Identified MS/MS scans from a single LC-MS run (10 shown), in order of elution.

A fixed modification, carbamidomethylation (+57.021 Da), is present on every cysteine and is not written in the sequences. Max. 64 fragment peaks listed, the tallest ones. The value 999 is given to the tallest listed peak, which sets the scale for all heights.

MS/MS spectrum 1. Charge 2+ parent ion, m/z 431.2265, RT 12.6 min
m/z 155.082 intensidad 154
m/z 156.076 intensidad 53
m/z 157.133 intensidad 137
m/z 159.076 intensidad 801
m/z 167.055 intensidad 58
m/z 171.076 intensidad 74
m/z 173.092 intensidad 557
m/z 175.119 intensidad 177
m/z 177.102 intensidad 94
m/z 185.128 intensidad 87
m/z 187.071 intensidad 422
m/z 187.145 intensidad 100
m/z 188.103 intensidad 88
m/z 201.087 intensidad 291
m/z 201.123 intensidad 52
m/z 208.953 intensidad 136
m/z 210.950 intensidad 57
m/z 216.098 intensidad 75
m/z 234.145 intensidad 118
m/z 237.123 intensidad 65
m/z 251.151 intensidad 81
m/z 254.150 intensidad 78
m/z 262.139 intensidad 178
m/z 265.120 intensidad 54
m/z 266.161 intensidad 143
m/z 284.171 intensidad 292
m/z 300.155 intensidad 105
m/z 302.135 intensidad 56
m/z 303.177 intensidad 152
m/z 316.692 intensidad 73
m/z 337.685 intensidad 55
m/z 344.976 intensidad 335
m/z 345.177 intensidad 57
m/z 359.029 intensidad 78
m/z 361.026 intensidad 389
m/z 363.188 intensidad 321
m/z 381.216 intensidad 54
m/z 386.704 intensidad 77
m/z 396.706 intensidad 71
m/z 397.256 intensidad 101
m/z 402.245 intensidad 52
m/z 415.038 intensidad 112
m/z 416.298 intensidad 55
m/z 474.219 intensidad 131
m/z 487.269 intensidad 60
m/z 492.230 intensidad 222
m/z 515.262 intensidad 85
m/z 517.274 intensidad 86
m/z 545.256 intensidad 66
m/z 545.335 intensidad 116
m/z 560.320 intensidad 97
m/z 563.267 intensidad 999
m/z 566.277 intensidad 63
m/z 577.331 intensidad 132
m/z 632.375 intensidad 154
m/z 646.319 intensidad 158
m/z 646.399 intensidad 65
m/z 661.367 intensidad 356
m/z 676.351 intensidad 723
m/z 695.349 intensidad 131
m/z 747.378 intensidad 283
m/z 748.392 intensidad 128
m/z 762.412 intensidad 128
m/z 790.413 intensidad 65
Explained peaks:
a2	173.092
b2	201.087
y2-H2O	266.161
y2	284.171
b3	302.135
y6-H2O^2	386.704
y3	397.256
y4	560.320
y5	661.367
y6	790.413
Peptide: AETYLHK, near certain, 98%
Monoisotopic mass: 860.4392 Da
Probable second peptide in the scan: DALAETDK/2 at m/z 431.71, with b2 187.071, y2 262.139, b3 300.155, y3 363.188, y4 492.230, y5 563.267, y6 676.351

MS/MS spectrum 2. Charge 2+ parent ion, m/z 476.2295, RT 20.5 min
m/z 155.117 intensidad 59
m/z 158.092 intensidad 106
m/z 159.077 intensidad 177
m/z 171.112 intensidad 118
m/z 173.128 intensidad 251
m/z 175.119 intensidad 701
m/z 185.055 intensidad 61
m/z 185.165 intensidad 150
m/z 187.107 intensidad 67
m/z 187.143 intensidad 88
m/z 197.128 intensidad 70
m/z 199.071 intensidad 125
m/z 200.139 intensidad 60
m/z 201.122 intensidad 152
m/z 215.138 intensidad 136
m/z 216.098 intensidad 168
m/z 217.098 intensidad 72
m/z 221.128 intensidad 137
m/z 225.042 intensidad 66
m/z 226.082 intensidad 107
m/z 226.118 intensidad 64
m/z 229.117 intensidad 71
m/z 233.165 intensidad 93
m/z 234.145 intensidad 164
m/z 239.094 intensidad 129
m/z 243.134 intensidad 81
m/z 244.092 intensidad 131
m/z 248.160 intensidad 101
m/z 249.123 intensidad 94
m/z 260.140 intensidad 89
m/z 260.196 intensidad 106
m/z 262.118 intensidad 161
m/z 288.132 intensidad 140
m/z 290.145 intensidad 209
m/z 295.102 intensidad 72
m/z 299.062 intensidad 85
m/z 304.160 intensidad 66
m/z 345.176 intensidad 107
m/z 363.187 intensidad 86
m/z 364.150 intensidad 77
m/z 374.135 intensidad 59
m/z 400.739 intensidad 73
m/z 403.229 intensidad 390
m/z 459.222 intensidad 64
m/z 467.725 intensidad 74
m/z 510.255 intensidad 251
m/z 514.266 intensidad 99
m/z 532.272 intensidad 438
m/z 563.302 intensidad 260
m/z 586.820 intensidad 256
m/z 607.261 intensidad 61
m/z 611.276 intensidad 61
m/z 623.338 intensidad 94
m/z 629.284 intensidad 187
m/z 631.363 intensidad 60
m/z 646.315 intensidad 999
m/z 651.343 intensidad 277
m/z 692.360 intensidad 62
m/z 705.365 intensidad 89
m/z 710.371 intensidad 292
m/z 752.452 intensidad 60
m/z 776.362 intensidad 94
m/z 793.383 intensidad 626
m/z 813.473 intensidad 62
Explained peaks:
y1-NH3	158.092
b2	159.077
y1	175.119
internal LD-CO	201.122
internal EL-CO	215.138
internal NE-CO	216.098
internal TF-CO	221.128
internal NE-H2O	226.082
internal LD	229.117
internal EL	243.134
internal NE	244.092
internal TF	249.123
internal FN	262.118
b3-H2O	288.132
y2	290.145
y3	403.229
y4-H2O	514.266
y4	532.272
y5-NH3	629.284
y5	646.315
y6-NH3	776.362
y6	793.383
Peptide: GTFNELDR, near certain, 99%
Monoisotopic mass: 950.4458 Da

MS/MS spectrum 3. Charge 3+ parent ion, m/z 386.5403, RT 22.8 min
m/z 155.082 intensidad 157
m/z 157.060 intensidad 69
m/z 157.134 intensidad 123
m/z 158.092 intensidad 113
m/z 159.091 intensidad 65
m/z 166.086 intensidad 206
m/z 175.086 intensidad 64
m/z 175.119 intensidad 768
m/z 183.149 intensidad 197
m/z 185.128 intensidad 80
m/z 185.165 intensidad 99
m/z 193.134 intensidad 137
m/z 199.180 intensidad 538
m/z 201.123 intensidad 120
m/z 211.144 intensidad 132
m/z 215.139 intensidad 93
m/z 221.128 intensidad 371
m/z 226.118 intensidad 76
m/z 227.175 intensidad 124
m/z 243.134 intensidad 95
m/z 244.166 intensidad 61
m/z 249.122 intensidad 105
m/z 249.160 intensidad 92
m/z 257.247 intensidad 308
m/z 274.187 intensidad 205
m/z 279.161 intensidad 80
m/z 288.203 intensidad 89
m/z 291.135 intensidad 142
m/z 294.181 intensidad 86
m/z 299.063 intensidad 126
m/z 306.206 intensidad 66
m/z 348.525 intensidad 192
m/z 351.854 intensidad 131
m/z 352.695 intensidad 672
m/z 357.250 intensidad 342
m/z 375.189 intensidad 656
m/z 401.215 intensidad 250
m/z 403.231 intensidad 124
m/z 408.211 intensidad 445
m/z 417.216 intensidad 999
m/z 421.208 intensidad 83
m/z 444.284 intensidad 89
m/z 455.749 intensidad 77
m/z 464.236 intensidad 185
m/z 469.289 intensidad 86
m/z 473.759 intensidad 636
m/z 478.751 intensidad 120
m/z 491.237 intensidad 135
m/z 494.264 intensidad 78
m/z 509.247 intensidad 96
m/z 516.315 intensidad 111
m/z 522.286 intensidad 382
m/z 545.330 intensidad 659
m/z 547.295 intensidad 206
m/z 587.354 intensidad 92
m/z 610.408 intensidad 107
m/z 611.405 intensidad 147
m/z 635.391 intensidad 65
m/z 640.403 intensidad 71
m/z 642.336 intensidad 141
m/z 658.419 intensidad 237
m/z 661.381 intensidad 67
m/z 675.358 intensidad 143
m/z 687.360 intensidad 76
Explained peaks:
y1-NH3	158.092
y1	175.119
y4^2	279.161
y8^3	348.525
y5^2	352.695
y3	401.215
y6-H2O^2	408.211
y6^2	417.216
y7^2	473.759
y8^2	522.286
y5-NH3	687.360
Peptide: NPLEFRPER, near certain, 99%
Monoisotopic mass: 1156.5989 Da

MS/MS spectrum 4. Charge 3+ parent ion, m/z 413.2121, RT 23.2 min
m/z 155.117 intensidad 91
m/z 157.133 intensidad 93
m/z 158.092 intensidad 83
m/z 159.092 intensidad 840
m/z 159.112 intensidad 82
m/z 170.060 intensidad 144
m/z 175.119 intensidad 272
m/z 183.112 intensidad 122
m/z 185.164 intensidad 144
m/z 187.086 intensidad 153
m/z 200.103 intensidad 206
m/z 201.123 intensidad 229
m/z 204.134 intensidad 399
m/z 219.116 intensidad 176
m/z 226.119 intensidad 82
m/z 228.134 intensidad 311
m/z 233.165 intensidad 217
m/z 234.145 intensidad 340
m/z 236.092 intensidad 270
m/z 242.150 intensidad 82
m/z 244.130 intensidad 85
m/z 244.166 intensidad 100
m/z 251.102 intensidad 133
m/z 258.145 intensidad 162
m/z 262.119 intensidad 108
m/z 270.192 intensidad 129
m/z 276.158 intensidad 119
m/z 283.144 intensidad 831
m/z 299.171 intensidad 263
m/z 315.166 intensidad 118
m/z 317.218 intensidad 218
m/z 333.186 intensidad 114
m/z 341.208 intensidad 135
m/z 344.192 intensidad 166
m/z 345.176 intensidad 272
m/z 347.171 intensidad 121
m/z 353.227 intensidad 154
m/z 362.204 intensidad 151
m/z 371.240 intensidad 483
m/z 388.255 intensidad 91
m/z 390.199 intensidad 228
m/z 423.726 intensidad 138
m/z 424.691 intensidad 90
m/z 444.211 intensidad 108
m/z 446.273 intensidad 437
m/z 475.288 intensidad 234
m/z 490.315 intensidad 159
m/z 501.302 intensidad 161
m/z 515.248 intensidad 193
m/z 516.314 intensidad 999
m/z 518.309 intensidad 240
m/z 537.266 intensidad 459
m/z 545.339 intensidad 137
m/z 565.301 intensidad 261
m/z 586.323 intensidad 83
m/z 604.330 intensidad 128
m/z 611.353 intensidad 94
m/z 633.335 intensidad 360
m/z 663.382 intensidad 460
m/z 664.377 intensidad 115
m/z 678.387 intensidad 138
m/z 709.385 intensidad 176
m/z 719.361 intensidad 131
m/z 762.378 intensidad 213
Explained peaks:
a2	201.123
y2	234.145
y5^2	276.158
y8^2	423.726
b10-H2O^2	537.266
y7	709.385
Peptide: IDYHTGVFASK, very likely, 90%
Monoisotopic mass: 1236.6139 Da
Probable second peptide in the scan: YFGAAIGK/2 at m/z 413.73, with y2 204.134, y3 317.218, y4 388.255, y6 516.314, y7 663.382

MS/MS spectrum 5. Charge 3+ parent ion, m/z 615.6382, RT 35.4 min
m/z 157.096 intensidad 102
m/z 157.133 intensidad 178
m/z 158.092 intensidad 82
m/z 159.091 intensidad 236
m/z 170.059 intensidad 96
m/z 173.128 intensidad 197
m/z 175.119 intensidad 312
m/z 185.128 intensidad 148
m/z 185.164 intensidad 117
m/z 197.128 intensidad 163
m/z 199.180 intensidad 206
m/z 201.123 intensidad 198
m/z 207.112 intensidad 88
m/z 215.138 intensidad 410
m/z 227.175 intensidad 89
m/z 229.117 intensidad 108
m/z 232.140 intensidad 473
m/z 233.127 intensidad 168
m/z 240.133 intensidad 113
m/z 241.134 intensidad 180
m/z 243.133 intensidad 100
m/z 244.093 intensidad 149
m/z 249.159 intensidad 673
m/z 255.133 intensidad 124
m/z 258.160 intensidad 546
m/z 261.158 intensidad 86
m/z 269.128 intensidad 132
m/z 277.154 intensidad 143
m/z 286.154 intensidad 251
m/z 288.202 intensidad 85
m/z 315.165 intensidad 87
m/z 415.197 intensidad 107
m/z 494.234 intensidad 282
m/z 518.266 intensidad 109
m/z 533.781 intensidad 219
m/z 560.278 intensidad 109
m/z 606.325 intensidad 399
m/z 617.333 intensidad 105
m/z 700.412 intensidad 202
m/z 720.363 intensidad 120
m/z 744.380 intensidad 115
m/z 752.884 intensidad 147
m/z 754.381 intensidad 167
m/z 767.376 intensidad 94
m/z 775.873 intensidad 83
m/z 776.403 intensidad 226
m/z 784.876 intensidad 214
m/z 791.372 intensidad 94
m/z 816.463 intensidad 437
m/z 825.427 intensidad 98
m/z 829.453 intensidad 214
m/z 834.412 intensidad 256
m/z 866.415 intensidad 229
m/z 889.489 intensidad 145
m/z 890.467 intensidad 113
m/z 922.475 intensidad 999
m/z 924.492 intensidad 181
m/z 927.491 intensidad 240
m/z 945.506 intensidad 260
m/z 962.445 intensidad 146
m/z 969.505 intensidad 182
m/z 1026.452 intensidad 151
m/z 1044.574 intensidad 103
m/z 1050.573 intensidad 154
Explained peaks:
y1-NH3	158.092
y1	175.119
y2	232.140
a2	249.159
b2	277.154
y4	494.234
y12^2	720.363
y13-CH4SO^2	752.884
y6	754.381
y13-H2O^2	775.873
y13^2	784.876
y7	825.427
y14-CH4SO^2	834.412
y14^2	866.415
y8	922.475
y9	1050.573
Peptide: IYENM[Oxidation]QKPAFIFDGR, near certain, 99%
Monoisotopic mass: 1843.8927 Da

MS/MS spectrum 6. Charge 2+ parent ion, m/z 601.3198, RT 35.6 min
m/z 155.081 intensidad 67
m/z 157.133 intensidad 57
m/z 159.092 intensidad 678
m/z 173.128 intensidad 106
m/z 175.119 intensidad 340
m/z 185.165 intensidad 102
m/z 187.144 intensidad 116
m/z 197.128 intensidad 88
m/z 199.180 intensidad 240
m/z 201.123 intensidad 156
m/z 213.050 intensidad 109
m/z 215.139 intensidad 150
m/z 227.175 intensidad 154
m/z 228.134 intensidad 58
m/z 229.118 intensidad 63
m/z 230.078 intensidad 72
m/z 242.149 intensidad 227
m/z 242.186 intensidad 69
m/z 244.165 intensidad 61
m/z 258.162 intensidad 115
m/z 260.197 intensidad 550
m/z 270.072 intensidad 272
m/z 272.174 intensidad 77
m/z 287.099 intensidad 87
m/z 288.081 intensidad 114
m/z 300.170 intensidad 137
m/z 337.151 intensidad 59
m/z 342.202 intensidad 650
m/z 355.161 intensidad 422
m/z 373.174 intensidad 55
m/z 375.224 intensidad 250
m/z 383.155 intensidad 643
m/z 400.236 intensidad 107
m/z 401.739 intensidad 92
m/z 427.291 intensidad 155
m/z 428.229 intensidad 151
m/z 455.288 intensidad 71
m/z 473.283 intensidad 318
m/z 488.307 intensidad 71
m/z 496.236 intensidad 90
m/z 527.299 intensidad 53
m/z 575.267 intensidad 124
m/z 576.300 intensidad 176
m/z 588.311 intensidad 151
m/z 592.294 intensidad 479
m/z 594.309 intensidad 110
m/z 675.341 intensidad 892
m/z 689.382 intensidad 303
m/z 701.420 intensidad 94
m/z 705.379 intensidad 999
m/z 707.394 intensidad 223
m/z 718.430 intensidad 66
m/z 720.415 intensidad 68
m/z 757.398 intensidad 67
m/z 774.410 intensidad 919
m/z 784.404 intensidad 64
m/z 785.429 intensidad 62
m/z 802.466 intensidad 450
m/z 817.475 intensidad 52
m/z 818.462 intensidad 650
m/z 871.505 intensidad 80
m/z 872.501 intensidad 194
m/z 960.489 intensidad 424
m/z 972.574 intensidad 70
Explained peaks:
immonium W	159.092
y1	175.119
b3	242.149
internal VSDA	373.174
a4	400.236
b4	428.229
y4	473.283
b5	527.299
y5	588.311
y6	675.341
y7	774.410
y8	960.489
Peptide: GALWVSDALNR, near certain, 99%
Monoisotopic mass: 1200.6251 Da

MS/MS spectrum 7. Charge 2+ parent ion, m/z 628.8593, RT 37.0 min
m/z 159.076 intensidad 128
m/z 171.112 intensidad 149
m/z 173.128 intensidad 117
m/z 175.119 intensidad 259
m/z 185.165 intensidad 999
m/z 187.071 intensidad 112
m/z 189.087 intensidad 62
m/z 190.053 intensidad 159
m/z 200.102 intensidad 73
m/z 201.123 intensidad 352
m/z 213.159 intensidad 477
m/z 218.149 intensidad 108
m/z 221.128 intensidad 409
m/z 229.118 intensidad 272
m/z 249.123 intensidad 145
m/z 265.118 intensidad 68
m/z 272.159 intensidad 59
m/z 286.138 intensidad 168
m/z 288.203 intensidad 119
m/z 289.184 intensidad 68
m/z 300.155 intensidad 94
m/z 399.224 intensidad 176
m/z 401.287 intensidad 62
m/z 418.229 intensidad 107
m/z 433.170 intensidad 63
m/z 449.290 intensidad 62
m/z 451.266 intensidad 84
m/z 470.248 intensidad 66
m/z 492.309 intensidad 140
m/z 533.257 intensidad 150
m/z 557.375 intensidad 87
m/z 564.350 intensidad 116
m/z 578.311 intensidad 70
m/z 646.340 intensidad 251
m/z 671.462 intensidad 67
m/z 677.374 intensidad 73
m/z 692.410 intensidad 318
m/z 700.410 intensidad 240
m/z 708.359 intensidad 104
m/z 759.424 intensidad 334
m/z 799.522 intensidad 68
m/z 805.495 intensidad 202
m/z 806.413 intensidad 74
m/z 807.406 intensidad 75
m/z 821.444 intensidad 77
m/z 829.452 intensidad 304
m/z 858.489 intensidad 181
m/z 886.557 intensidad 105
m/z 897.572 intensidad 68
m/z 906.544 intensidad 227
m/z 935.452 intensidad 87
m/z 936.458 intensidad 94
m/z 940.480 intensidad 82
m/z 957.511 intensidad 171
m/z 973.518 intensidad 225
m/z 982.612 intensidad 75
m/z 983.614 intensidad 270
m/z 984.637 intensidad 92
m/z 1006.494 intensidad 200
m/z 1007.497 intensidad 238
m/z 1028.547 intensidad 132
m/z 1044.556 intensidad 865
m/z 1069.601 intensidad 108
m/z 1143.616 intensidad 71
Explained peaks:
a2	185.165
y2-NH3	201.123
b2	213.159
y2	218.149
y3-NH3	272.159
internal VAD	286.138
y3	289.184
b4	399.224
y4	418.229
y5	533.257
y6	646.340
y7	759.424
y8	858.489
y9	973.518
y10	1044.556
y11	1143.616
Peptide: LVADVLLDEAAK, near certain, 99%
Monoisotopic mass: 1255.7024 Da

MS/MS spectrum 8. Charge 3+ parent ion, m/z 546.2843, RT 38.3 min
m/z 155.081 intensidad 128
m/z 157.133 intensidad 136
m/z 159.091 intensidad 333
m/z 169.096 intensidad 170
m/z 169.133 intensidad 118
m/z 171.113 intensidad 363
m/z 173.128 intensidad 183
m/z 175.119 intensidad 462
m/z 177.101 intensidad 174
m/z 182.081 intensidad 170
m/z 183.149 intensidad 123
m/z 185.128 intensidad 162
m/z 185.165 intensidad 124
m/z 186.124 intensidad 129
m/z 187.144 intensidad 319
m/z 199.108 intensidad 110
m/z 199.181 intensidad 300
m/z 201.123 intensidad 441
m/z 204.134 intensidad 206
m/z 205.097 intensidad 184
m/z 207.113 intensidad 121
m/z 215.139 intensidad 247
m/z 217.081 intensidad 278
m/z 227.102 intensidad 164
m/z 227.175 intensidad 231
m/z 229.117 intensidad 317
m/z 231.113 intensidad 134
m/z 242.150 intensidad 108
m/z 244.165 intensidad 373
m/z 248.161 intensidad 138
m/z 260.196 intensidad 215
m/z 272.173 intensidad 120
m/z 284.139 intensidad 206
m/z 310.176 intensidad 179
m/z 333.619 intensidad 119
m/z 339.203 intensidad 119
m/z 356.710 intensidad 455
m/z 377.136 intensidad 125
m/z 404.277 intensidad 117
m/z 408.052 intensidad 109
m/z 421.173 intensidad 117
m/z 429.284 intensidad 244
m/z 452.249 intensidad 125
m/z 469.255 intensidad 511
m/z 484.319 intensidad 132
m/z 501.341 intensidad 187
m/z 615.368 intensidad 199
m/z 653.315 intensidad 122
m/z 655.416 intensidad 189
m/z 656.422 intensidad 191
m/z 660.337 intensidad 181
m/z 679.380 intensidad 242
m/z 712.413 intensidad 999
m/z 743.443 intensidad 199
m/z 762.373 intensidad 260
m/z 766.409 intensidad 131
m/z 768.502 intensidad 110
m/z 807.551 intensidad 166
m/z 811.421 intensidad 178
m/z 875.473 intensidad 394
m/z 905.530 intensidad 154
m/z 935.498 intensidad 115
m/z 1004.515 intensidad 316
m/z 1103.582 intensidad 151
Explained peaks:
immonium W	159.091
b2	171.113
y2	244.165
y6^2	356.710
internal GFSE	421.173
y4	429.284
internal PWGK	469.255
y5	615.368
y11^2	660.337
y6	712.413
b7	762.373
y7	875.473
y8	1004.515
y9	1103.582
Peptide: LGFSEVEYPWGKPK, near certain, 99%
Monoisotopic mass: 1635.8297 Da

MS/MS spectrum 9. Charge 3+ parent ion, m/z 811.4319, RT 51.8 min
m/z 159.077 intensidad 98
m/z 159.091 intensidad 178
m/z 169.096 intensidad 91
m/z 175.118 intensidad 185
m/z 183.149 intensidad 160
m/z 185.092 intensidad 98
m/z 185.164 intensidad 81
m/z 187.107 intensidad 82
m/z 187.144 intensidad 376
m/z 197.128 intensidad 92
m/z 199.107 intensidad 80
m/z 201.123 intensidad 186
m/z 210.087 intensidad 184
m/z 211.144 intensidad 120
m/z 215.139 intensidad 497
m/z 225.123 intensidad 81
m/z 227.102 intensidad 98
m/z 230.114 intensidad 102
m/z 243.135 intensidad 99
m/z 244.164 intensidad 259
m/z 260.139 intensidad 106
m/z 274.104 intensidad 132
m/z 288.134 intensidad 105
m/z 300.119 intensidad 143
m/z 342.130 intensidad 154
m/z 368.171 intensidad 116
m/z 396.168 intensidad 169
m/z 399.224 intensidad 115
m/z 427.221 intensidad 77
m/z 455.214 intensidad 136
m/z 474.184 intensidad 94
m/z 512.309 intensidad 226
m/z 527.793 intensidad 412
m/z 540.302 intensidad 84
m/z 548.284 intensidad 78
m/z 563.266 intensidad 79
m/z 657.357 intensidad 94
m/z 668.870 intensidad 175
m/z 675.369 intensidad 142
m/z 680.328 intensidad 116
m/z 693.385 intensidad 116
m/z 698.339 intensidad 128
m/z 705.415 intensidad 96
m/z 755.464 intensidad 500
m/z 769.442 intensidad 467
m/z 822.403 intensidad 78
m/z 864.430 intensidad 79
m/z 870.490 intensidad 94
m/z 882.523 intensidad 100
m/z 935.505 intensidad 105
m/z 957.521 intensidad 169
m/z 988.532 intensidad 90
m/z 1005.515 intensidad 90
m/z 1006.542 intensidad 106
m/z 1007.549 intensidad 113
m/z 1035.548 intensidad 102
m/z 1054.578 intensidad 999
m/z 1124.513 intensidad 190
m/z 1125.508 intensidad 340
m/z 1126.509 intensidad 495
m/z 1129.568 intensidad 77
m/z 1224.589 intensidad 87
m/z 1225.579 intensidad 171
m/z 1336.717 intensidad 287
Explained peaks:
a2	187.144
b2-H2O	197.128
b2	215.139
internal ASA	230.114
y2	244.164
internal SAD	274.104
internal PSD	300.119
internal PSTL	399.224
b5-H2O	512.309
y10^2	527.793
b6-H2O	675.369
b6	693.385
y7	755.464
y8	870.490
b8	935.505
y9	957.521
b9-H2O	988.532
b9	1006.542
b9+i	1007.549
y10	1054.578
Peptide: TLITTYLEASADVPSDPSTLLPK, very likely, 90%
Monoisotopic mass: 2431.2734 Da

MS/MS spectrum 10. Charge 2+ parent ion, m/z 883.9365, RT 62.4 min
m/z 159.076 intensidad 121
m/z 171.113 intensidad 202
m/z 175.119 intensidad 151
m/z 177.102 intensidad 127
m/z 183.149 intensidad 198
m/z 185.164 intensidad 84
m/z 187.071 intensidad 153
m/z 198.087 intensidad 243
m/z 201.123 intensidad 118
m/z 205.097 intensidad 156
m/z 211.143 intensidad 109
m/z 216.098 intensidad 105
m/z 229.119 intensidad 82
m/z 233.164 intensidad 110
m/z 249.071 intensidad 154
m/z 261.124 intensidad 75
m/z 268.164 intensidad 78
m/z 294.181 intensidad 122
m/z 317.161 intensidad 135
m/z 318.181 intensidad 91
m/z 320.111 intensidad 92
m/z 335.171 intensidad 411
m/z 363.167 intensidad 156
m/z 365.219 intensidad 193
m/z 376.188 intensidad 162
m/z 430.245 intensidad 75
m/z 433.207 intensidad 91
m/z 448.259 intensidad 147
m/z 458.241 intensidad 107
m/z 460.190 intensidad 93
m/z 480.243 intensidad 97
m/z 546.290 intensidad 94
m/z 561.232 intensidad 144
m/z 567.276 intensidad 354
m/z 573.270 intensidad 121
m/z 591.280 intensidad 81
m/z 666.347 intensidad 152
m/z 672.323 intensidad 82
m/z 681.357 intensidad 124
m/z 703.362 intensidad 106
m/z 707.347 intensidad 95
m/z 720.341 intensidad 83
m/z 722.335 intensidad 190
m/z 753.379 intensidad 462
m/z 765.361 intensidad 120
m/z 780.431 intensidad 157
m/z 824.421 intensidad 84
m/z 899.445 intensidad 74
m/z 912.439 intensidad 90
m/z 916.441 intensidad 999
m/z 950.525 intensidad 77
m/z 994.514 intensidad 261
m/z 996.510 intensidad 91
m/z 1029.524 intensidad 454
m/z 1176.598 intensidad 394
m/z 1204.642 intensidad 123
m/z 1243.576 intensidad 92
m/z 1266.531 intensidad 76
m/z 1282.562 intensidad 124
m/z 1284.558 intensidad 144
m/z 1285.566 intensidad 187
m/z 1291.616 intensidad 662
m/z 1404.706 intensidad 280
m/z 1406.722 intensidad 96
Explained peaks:
b2	159.076
internal GF-CO	177.102
internal DA	187.071
b3-H2O	198.087
internal LD-CO	201.123
internal GF	205.097
b3	216.098
internal LD	229.119
y2	294.181
internal GFL	318.181
a4	335.171
b4	363.167
y3	365.219
internal FLD	376.188
internal GFLD	433.207
b5-H2O	458.241
y4	480.243
y5	567.276
b6-H2O	573.270
b6	591.280
y6	666.347
b7-H2O	720.341
y7	753.379
y8	916.441
y9	1029.524
y10	1176.598
y11	1291.616
y12	1404.706
Peptide: GTGFLDFIYSVSDAFK, near certain, 99%
Monoisotopic mass: 1765.8563 Da

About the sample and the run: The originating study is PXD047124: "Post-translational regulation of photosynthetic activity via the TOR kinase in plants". The sample comes from Nicotiana benthamiana. The study asks how TOR kinase regulates the chloroplast ppGpp synthase RSH3. Proteomic runs in Nicotiana benthamiana leaves test proximity labelling of proteins by TurboID-LST8 against a TurboID-YFP control (with or without co-expressed RSH3-GFP, 30 min or 2 h biotin). They also map phosphosites on immunoprecipitated RSH3 N-terminal region-GFP after TOR inhibition with AZD-8055 or a mock control. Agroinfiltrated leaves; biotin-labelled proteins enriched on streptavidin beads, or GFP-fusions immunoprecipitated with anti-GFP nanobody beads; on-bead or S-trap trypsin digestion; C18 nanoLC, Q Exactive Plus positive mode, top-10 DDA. Experimental condition: material: leaf; treatment: biotin labelling; time: 2 h; extract: streptavidin enrichment of biotinylated proteins. Proteolytic enzyme: trypsin. Fragmentation type: HCD.